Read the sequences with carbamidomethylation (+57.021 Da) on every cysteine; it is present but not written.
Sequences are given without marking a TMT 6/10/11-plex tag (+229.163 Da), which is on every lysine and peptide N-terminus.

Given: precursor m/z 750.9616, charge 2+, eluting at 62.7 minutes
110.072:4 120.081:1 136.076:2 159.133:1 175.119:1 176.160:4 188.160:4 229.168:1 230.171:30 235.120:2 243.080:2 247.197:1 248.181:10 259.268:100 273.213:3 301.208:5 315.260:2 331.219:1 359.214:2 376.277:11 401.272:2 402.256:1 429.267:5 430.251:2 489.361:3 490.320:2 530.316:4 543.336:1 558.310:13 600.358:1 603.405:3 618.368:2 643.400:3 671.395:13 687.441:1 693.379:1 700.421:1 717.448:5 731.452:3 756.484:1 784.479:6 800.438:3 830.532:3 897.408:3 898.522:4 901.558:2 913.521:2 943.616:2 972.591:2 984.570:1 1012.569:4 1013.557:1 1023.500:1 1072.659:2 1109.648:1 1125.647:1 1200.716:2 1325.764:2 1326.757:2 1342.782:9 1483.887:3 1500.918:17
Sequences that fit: {"AQELINNLK": 0.99}
Modified residues: only the fixed ones; Calculated mass: 1499.9077 Da; Precursor mass error: +0.6 ppm; Intensity explained: 44%; Measured neutral mass: 1499.909 Da; Order not fixed by the main ion series: none
Peak labels: {"376.277": "y1", "489.361": "y2", "603.405": "y3", "717.448": "y4", "830.532": "y5", "943.616": "y6", "1072.659": "y7", "1200.716": "y8", "301.208": "b1", "429.267": "b2", "558.310": "b3", "671.395": "b4", "784.479": "b5", "898.522": "b6", "1012.569": "b7", "1125.647": "b8", "700.421": "y4-NH3", "273.213": "a1", "401.272": "a2", "530.316": "a3", "643.400": "a4", "756.484": "a5", "984.570": "a7", "1500.918": "prec", "230.171": "tag ion"}

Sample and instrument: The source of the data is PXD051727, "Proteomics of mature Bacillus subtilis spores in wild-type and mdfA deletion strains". Sample species: Bacillus subtilis PY79. Experimental condition: strain: PY79; material: mature spores; extract: high pH reversed-phase peptide fraction; fraction: 5. Enzyme used for proteolysis: trypsin. The measurements were made on Orbitrap Fusion.